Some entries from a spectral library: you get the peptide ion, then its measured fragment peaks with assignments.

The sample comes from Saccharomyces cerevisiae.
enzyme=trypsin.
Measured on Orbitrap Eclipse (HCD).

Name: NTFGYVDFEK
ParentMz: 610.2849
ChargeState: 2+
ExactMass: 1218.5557
msms:
  171.0753: 16
  188.1018: 36  # a2
  191.1165: 23
  198.0863: 12  # b2-18
  215.1378: 21
  216.0966: 27  # b2
  219.1114: 12
  219.1480: 11
  221.1270: 9
  243.1326: 23
  247.1426: 8
  259.0913: 10
  260.1959: 14
  317.1596: 7
  345.1553: 9  # b3-18
  358.1344: 7
  372.1746: 9
  423.2219: 20  # y3
  432.2437: 13
  438.2063: 9
  471.2182: 8
  483.2044: 12
  486.2189: 11
  501.2171: 20
  511.7247: 14
  538.2462: 28  # y4
  547.2425: 15
  568.2682: 11
  569.3009: 36
  577.2709: 58
  582.2496: 9
  601.7784: 7
  603.7842: 12
  612.7895: 75
  614.3027: 14
  620.7760: 18
  629.7820: 9
  637.3154: 24  # y5
  671.3238: 9
  677.3188: 18
  686.3233: 95
  706.3606: 19
  711.2946: 11
  722.3104: 7
  729.3054: 10
  735.8579: 20
  786.3465: 14
  800.3798: 21  # y6
  803.3452: 8
  853.4301: 13
  857.4010: 100  # y7
  894.3461: 7
  900.3926: 21
  940.3984: 8
  965.3875: 8
  967.4713: 16
  971.4290: 43
  1004.4678: 89  # y8
  1022.4387: 9
  1112.4520: 10
  1115.4999: 8
  1153.5365: 39
  1224.5730: 24
  1371.6362: 12
Probability: 99%